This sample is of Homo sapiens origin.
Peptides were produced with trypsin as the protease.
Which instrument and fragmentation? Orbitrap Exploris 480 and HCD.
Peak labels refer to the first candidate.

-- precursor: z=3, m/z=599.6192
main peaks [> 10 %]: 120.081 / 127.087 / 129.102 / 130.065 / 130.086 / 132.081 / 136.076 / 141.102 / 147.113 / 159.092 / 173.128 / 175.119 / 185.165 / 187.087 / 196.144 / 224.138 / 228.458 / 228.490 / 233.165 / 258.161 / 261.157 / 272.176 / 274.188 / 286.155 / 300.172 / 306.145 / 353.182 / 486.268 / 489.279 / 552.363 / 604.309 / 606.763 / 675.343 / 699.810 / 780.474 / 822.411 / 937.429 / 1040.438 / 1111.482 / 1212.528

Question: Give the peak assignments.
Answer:
ion	m/z
F immonium	120.081
y1-H2O	129.102
y1-NH3	130.086
y1	147.113
W immonium	159.092
a2	258.161
int WL-CO	272.176
b2	286.155
int WL	300.172
y4	489.279
y5	604.309
y11 2+	606.763
y6	675.343
y12 2+	699.810
y7	822.411
y8	937.429
y9	1040.438
y10	1111.482
y11	1212.528

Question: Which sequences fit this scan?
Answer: VWLWTACDFADGERK
Chance of being right: 0.99